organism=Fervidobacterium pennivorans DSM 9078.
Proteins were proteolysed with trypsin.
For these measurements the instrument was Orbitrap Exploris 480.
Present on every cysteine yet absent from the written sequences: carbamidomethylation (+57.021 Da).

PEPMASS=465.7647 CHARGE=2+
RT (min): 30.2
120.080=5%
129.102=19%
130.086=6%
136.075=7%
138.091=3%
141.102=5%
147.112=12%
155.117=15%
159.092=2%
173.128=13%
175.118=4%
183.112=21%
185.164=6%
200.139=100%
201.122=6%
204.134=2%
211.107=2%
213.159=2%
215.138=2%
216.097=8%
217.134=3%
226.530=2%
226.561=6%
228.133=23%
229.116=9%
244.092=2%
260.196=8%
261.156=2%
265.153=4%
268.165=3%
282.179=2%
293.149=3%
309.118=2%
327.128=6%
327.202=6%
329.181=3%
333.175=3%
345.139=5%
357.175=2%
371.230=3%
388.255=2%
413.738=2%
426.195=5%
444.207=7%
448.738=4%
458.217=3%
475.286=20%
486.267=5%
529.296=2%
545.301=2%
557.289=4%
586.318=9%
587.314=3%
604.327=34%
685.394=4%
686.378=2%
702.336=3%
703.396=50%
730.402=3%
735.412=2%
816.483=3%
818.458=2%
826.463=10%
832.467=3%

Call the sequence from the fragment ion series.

Converting the precursor at m/z 465.7647 (2+) to neutral mass gives 929.515 Da.

y ladder from the C-terminus, baseline water + proton = 19.018:
y1 147.112: +128.094 = K
y2 260.196: +113.084 = L/I
y3 388.255: +128.059 = Q
y4 475.286: +87.031 = S
y5 604.327: +129.041 = E
y6 703.396: +99.069 = V
y7 816.483: +113.087 = L/I
Subtracting the last y ion from MH+: 114.04 = N

For the b series, read from the N-terminus and start from a proton (1.007):
b2 228.133: +227.126 = a mass that would fit A + R, or L/I + N, or Q + V
b3 327.202: +99.069 = V

The peptide that matches is NLVESQIK, with a calculated mass of 929.518 Da. Caveat: nothing in these steps tells L from I.

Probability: 0.99
Ion assignments:
- a2, 200.139
- y6, 703.396
- y5, 604.327
- b2, 228.133
- y4, 475.286
- y1-H2O, 129.102
- y1, 147.112
- y5-H2O, 586.318
- internal VE, 229.116
- y2, 260.196
- internal SQ, 216.097
- internal VESQ, 444.207
- y1-NH3, 130.086
- b3, 327.202
- internal LV-CO, 185.164
- internal VE-CO, 201.122
- internal ESQ-H2O, 327.128
- internal ESQ, 345.139
- internal SQI, 329.181
- y3-NH3, 371.230
- y7, 816.483
- internal LV, 213.159
- y3, 388.255
- b2-NH3, 211.107